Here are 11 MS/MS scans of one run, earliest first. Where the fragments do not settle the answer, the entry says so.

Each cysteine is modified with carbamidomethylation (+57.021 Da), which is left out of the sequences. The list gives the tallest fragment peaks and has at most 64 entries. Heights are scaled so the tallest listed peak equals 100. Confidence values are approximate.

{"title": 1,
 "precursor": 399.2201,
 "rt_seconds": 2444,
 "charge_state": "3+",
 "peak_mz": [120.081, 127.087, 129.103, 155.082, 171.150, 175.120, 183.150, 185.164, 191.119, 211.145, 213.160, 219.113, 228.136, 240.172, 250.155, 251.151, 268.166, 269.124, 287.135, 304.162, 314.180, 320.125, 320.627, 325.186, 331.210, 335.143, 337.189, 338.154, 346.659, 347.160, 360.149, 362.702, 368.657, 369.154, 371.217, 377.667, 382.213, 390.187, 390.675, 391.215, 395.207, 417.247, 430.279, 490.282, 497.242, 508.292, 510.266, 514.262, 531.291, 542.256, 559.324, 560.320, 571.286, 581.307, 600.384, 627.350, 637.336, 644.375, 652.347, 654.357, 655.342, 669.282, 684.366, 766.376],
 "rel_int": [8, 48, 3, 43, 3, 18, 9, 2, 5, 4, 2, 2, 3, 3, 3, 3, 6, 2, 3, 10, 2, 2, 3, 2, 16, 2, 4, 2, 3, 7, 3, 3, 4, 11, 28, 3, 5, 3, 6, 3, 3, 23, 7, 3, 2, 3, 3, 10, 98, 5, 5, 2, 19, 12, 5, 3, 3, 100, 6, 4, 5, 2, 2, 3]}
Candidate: LHGSLEEVGVR
Estimated confidence: tentative
Peak annotations: 175.12 (y1+); 251.15 (b2+); 314.18 (y3-NH3+); 331.21 (y3+); 395.21 (b4+); 430.28 (y4+); 490.28 (b5-H2O+); 508.29 (b5+); 559.32 (y5+); 637.34 (b6+); 766.38 (b7+)

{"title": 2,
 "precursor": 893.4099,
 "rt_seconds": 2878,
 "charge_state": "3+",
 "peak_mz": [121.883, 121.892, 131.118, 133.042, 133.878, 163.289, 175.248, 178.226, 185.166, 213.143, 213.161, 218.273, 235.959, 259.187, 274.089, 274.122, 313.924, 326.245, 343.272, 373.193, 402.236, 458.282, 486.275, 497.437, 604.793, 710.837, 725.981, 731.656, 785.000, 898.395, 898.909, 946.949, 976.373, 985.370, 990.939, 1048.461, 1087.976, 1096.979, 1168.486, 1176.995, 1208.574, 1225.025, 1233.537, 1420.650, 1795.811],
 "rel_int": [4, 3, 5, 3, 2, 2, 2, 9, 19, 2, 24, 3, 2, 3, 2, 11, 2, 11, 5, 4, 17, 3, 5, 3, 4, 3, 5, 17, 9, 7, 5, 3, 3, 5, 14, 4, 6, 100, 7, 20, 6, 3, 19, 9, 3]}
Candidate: VILCPDGQSQCPDGSTCCKLPTGK
Estimated confidence: good
Order taken from the database: V1-I2, G7-Q8, S9-C11, P12-D13, G14-L20, P21-K24
Peak annotations: 133.04 (Imm-C(cam)); 185.17 (a2+); 213.16 (b2+); 274.12 (int LC); 326.25 (b3+); 402.24 (y4+); 458.28 (a4+); 486.28 (b4+); 604.79 (y11++); 710.84 (y13++); 785.00 (y21+++); 898.40 (y16++); 990.94 (y18++); 1048.46 (y19++); 1087.98 (y20-H2O++); 1096.98 (y20++); 1168.49 (y21-NH3++); 1177.00 (y21++); 1208.57 (y11+); 1225.03 (y22-NH3++); 1233.54 (y22++); 1420.65 (y13+); 1795.81 (y16+)

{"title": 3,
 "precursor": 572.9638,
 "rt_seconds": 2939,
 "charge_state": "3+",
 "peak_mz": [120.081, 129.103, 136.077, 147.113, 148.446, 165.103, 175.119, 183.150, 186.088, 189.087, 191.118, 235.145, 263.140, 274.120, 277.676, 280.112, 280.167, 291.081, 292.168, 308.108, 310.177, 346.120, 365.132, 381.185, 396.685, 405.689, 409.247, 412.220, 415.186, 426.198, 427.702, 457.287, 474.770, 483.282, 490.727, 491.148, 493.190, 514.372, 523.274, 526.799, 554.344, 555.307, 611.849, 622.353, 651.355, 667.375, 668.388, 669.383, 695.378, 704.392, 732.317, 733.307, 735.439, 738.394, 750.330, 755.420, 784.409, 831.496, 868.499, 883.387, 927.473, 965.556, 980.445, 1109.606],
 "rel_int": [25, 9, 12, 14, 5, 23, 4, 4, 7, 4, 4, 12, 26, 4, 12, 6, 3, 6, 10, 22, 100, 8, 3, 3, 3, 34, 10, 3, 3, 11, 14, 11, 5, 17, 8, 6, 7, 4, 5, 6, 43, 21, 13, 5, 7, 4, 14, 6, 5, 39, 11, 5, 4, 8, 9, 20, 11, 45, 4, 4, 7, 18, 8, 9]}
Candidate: FCGQLGSPLSNPPGRK at M+2
Estimated confidence: firm
Order taken from the database: P13-R15
Peak annotations: 120.08 (Imm-F); 129.10 (y1-H2O+); 147.11 (y1+); 186.09 (int GQ); 277.68 (y5++); 280.11 (a2+); 308.11 (b2+); 346.12 (int CGQ); 365.13 (b3+); 412.22 (int PLSN); 457.29 (y4+); 474.77 (y9-NH3++); 483.28 (y9++); 493.19 (b4+); 523.27 (y15+++); 526.80 (y10++); 554.34 (y5+); 555.31 (y11++); 611.85 (y12++); 651.36 (y6-NH3+); 667.38 (y13-NH3++); 668.39 (y6+); 704.39 (y14++); 732.32 (b7-H2O+); 733.31 (b7-NH3+); 738.39 (y7-NH3+); 750.33 (b7+); 755.42 (y7+); 784.41 (y15++); 868.50 (y8+); 965.56 (y9+); 1109.61 (y11+)

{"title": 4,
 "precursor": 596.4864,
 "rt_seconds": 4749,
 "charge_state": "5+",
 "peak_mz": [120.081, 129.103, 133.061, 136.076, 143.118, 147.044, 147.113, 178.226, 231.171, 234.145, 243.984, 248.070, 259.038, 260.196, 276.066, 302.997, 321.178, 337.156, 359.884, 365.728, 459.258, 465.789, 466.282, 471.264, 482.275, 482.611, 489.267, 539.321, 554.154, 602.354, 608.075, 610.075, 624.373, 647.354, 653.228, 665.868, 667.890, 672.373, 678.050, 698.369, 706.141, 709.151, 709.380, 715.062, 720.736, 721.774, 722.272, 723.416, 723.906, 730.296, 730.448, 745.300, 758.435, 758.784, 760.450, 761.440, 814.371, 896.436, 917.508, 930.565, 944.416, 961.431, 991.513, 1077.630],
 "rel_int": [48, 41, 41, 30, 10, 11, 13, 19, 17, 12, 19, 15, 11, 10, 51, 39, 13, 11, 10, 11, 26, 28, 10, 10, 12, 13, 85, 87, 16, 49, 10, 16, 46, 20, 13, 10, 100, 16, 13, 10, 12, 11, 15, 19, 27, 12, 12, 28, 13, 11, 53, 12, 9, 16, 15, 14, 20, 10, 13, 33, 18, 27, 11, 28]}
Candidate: DCYDVLQTRPSGAQSGIFSIKLPASSK plus an iron(III) ion in place of three protons (+52.911 Da), site not determined
Estimated confidence: good
Peak annotations: 120.08 (Imm-F); 129.10 (y1-H2O+); 136.08 (Imm-Y); 147.11 (y1+); 234.15 (y2+); 248.07 (a2+); 276.07 (b2+); 321.18 (y3+); 359.88 (y10+++); 365.73 (y7++); 465.79 (y9++); 471.26 (y5-H2O+); 489.27 (y5+); 539.32 (y10++); 602.35 (y6+); 624.37 (y12++); 667.89 (y13++); 678.05 (y20+++); 706.14 (b5+); 720.74 (y21+++); 723.42 (y14-NH3++); 730.45 (y7+); 758.44 (y22+++); 758.78 (b13++); 930.57 (y9+); 1077.63 (y10+)

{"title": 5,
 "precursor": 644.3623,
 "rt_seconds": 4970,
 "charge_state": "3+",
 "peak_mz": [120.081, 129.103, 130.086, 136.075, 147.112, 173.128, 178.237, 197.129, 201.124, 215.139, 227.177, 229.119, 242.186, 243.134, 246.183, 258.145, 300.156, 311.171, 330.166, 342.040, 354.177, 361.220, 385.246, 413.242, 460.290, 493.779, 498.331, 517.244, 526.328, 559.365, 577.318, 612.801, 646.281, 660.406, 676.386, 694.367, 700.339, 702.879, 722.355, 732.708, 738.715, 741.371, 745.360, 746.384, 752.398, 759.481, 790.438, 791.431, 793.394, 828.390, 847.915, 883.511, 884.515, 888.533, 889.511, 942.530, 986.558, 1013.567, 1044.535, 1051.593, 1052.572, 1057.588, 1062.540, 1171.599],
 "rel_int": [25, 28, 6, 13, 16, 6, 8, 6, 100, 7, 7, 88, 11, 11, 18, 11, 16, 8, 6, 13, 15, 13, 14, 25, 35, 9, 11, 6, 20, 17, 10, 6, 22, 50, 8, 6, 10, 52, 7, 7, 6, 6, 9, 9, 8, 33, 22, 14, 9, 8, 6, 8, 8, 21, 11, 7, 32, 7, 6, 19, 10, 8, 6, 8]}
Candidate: LEGLIPGAQYEVTVVSVR at M+1
Estimated confidence: firm
Order taken from the database: L1-E2, P6-Q9, Y10-E11, S16-R18
Peak annotations: 136.08 (Imm-Y); 215.14 (a2+); 243.13 (b2+); 300.16 (b3+); 330.17 (int EVT); 354.18 (int PGAQ); 361.22 (y3+); 385.25 (a4+); 413.24 (b4+); 460.29 (y4+); 498.33 (a5+); 517.24 (int PGAQY); 526.33 (b5+); 559.37 (y5+); 646.28 (int PGAQYE); 660.41 (y6+); 694.37 (y13-NH3++); 702.88 (y13++); 759.48 (y7+); 1051.59 (y9+); 1171.60 (b11+)

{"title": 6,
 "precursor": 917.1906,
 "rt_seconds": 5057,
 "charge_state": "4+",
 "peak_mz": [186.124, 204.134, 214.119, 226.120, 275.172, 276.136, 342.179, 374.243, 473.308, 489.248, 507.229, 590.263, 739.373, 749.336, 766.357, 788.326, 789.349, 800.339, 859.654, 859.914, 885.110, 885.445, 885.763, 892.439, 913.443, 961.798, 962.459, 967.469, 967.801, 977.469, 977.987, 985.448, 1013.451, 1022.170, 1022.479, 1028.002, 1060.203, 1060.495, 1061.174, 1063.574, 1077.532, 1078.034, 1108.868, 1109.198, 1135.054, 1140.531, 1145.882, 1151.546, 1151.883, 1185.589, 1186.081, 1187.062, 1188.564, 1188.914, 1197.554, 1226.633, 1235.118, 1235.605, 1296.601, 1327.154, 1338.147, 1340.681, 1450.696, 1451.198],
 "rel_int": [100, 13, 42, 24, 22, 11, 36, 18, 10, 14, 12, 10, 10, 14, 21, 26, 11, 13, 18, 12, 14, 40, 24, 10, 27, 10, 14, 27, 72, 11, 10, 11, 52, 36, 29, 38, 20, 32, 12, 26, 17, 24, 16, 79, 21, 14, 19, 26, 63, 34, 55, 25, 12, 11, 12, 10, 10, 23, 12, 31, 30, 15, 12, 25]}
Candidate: unassigned

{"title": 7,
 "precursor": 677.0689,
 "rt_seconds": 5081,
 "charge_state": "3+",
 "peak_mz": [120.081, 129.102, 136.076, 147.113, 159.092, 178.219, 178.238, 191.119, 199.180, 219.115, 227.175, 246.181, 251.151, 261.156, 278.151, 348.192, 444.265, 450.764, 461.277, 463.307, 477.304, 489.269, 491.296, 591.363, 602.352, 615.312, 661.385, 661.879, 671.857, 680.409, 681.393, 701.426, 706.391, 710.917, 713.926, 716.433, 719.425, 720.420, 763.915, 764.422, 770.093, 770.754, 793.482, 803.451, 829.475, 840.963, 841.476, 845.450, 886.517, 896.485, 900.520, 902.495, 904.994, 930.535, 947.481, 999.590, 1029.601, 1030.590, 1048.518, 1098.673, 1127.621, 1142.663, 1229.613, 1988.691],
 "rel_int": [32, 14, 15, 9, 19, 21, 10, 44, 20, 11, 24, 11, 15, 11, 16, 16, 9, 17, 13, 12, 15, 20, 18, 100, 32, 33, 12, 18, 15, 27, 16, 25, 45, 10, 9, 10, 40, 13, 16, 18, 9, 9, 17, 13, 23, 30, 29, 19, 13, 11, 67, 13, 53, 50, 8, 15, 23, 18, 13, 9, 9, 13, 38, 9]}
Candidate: HIVLQPPTIVTQVIEVNK at M+1
Estimated confidence: firm
Order taken from the database: H1-I2, V3-L4, P6-T8, E15-V16
Peak annotations: 129.10 (y1-H2O+); 147.11 (y1+); 251.15 (b2+); 261.16 (y2+); 463.31 (b4+); 489.27 (y4+); 491.30 (b9-H2O++); 591.36 (b5+); 602.35 (y5+); 661.88 (y12-H2O++); 701.43 (y6+); 710.92 (y13-NH3++); 713.93 (b13++); 719.43 (y13++); 829.48 (y7+); 886.52 (b8+); 930.54 (y8+); 999.59 (b9+); 1029.60 (y9+); 1098.67 (b10+); 1142.66 (y10+)

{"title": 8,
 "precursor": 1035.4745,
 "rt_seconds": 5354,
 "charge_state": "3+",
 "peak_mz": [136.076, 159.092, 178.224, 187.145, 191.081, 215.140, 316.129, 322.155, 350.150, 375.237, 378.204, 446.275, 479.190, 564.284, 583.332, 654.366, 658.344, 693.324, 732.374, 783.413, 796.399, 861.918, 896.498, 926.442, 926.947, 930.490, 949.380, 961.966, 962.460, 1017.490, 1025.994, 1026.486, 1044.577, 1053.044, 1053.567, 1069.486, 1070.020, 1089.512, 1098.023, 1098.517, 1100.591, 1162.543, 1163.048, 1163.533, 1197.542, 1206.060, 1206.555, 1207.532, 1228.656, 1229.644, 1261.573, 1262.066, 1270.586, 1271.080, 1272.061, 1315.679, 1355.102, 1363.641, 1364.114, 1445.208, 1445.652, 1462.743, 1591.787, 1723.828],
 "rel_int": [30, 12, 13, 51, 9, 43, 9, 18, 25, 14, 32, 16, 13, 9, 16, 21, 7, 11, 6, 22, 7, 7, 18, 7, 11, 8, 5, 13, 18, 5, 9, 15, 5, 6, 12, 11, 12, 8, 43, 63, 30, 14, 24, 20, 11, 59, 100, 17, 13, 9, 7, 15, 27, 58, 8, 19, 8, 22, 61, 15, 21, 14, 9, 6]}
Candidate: TLYWESEGSQ(+0.98)AEMEFSQGFLEAHASLR
Estimated confidence: fair
Lower-ranked matches: TLYWESEGSQAEMEFSQGFLEAHASLR at M+1 [speculative]
Peak annotations (first sequence): 136.08 (Imm-Y); 159.09 (Imm-W); 187.15 (a2+); 215.14 (b2+); 316.13 (int WE); 322.16 (int YW-CO); 350.15 (int YW); 375.24 (y3+); 378.20 (b3+); 446.28 (y4+); 564.28 (b4+); 583.33 (y5+); 654.37 (y6+); 658.34 (y12++); 693.32 (b5+); 783.41 (y7+); 796.40 (y14++); 861.92 (y15++); 896.50 (y8+); 926.44 (y16++); 926.95 (y16++ M+1); 961.97 (y17++); 962.46 (y17++ M+1); 1017.49 (y18-H2O++); 1026.49 (y18++); 1089.51 (y20-H2O++); 1098.52 (y20++); 1100.59 (y10+); 1163.05 (y21++); 1197.54 (y22-H2O++); 1206.56 (y22++); 1228.66 (y11+); 1262.07 (y23-H2O++); 1271.08 (y23++); 1315.68 (y12+); 1355.10 (y24-H2O++); 1364.11 (y24++); 1445.65 (y25++); 1462.74 (y13+); 1591.79 (y14+)

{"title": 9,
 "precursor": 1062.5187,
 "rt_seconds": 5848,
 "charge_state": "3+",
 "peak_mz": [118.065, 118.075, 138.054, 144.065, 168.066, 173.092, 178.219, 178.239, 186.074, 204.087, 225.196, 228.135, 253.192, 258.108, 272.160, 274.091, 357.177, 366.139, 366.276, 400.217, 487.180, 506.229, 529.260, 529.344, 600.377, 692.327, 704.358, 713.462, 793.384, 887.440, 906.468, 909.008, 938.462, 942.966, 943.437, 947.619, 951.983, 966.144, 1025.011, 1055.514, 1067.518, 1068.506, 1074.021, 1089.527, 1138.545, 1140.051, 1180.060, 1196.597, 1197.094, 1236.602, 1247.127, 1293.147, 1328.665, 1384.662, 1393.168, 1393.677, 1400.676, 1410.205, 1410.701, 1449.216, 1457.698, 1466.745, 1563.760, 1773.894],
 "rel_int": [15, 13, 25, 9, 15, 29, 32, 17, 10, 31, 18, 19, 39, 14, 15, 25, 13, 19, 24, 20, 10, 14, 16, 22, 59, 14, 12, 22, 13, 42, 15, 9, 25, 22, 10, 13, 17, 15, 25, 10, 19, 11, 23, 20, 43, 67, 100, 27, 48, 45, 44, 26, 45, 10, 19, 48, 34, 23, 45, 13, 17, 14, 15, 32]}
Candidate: TAVQEYTITEFQPLYYVAESFNDAKEK at M+1
Estimated confidence: firm
Order taken from the database: T1-A2, F11-Q12, P13-L14, Y16-V17, S20-F21, N22-K27
Peak annotations: 173.09 (b2+); 228.14 (int VQ); 258.11 (int QE); 272.16 (b3+); 357.18 (int VQE); 400.22 (b4+); 506.23 (int TEFQ); 529.26 (b5+); 692.33 (b6+); 704.36 (y6+); 793.38 (b7+); 887.44 (y15++); 906.47 (b8+); 938.46 (y8+); 942.97 (y16-NH3++); 1025.01 (y17++); 1067.52 (y9+); 1089.53 (y18++); 1138.55 (y10+); 1140.05 (y19++); 1196.60 (y20++); 1197.09 (y20++ M+1); 1247.13 (y21++); 1328.67 (y22++); 1384.66 (y23-NH3++); 1393.17 (y23++); 1393.68 (b12-H2O+); 1400.68 (y12+); 1563.76 (y13+); 1773.89 (y15+)

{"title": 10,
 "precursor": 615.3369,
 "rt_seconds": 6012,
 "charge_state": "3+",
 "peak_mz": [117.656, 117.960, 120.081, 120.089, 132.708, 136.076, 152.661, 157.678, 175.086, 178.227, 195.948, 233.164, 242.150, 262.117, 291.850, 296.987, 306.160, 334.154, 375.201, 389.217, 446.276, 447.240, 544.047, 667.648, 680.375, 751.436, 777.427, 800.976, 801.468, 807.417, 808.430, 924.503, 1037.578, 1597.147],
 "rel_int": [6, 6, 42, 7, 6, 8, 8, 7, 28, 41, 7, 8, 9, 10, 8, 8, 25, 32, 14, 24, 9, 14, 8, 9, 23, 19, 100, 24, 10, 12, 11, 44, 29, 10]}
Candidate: FWLFNVLFPPHTTPK
Estimated confidence: good
Order taken from the database: F1-W2, F4-V6, P10-K15
Peak annotations: 120.08 (Imm-F); 262.12 (int FN); 306.16 (a2+); 334.15 (b2+); 375.20 (int LFN); 389.22 (y7++); 447.24 (b3+); 680.38 (y6+); 777.43 (y7+); 807.42 (b6+); 924.50 (y8+); 1037.58 (y9+)

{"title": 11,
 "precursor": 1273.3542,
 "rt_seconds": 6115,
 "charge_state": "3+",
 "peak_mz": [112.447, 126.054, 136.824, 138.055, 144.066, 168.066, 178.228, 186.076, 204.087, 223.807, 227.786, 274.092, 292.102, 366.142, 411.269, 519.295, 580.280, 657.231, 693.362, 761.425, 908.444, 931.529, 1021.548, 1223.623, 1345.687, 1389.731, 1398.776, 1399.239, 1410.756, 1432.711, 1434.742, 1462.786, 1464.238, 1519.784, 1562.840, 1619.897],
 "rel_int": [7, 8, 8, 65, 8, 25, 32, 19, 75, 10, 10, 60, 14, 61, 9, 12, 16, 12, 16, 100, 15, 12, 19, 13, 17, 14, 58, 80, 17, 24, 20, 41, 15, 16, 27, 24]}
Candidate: FIDGFISLGAPWGGTIKPMLVLASGDNQGIPVMSSIK at M+1
Estimated confidence: good
Order taken from the database: F1-F5, S7-L8, G9-A10, P11-T15, I16-A23, G25-Q28, G29-I30, P31-K37
Peak annotations: 580.28 (b5+); 693.36 (b6+); 761.43 (y7+); 931.53 (y9+); 1021.55 (b10+); 1345.69 (y13+); 1389.73 (y27-H2O++); 1398.78 (y27++); 1432.71 (y14+); 1434.74 (b28-H2O++); 1462.79 (y29++); 1519.78 (b15+); 1562.84 (y31++)

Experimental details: The digesting enzyme was trypsin. Tandem mass spectra were obtained on Orbitrap Fusion Lumos by means of HCD fragmentation.